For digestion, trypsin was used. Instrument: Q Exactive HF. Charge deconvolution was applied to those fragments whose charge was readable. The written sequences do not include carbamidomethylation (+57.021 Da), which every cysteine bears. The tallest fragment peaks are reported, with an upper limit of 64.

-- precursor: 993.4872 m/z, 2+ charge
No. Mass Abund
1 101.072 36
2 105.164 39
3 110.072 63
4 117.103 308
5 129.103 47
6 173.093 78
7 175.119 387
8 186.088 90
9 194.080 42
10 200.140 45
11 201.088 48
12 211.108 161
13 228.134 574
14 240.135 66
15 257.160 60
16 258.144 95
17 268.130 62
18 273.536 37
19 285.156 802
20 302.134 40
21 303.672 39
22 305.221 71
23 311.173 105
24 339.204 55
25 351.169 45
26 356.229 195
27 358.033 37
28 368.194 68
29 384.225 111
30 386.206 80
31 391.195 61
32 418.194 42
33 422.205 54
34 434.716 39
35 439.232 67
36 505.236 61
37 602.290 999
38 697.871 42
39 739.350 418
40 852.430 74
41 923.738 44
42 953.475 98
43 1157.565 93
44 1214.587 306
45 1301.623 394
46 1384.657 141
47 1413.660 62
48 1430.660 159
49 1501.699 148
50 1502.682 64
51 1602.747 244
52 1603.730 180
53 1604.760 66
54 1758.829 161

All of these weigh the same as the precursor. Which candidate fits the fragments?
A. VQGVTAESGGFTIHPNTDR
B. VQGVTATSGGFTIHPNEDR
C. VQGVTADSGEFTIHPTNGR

Candidate A: VQGVTAESGGFTIHPNTDR. How many b and y ions match? 17 for A, 8 for B and 8 for C.

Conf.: confident, 99%
Fragment matches: 175.119 y1+, 391.195 y3+, 505.236 y4+, 602.290 y5+, 739.350 y6+, 852.430 y7+, 953.475 y8+, 1157.565 y10+, 1214.587 y11+, 1301.623 y12+, 1430.660 y13+, 1501.699 y14+, 1602.747 y15+, 1758.829 y17+, 228.134 b2+, 285.156 b3+, 384.225 b4+, 211.108 b2-NH3+, 268.130 b3-NH3+, 200.140 a2+, 257.160 a3+, 356.229 a4+, 173.093 int(TA), 186.088 int(QG), 201.088 int(AE), 240.135 int(GVT-H2O), 258.144 int(GVT), 302.134 int(TAE), 386.206 int(QGVT), 101.072 imm(Q), 110.072 imm(H)